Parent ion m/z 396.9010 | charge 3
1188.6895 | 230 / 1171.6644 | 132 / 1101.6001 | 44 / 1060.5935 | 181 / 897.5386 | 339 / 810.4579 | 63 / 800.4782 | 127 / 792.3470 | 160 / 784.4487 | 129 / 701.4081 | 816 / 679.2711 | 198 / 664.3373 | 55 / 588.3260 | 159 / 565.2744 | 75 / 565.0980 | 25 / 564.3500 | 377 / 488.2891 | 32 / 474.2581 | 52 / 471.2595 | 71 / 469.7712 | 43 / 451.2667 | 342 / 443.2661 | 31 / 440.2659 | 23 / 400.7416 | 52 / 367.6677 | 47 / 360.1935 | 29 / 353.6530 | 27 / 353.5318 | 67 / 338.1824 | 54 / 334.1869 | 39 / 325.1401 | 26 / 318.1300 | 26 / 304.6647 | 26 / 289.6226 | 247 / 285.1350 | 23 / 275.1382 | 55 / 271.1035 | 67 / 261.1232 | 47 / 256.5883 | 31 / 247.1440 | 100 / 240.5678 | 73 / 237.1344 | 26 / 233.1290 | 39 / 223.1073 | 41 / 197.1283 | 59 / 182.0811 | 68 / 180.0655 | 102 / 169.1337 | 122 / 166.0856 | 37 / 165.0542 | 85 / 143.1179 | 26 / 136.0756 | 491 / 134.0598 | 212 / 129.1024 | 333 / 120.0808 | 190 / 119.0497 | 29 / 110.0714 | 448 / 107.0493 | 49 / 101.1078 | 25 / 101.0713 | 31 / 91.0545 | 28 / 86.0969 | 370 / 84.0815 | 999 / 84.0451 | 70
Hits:
* KYPVHIYRL (confidence 99%)
PTMs: none
Chemical formula: C58H89N15O12
Monoisotopic mass: 1187.6815 Da
Bonds covered: 6 of 8
Organism: Homo sapiens
Precursor neutral mass: 1187.681 Da
Assigned peaks:
84.0815: Imm-K-NH3
701.4081: y5
136.0756: Imm-Y
110.0714: Imm-H
564.3500: y4
86.0969: Imm-L/I
451.2667: y3
897.5386: y7
1188.6895: p
1060.5935: y8
800.4782: y6
169.1337: int. PV-CO
471.2595: b4-NH3
197.1283: int. PV
275.1382: b2-NH3
400.7416: y6 2+
261.1232: int. YP
334.1869: int. PVH
233.1290: int. YP-CO
488.2891: b4
360.1935: int. YPV
304.6647: b5-NH3 2+
237.1344: int. VH
101.1078: a1

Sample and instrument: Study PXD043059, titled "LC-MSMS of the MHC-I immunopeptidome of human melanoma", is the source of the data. Sampled organism(s): Homo sapiens. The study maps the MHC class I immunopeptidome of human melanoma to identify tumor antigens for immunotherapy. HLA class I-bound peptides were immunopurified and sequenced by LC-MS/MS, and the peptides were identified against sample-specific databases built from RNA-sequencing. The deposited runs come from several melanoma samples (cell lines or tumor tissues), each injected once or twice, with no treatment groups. Sample details: extract: MHC class I immunoprecipitated peptides. The spectra come from peptides that were not subjected to protease digestion. Measured on orbitrap.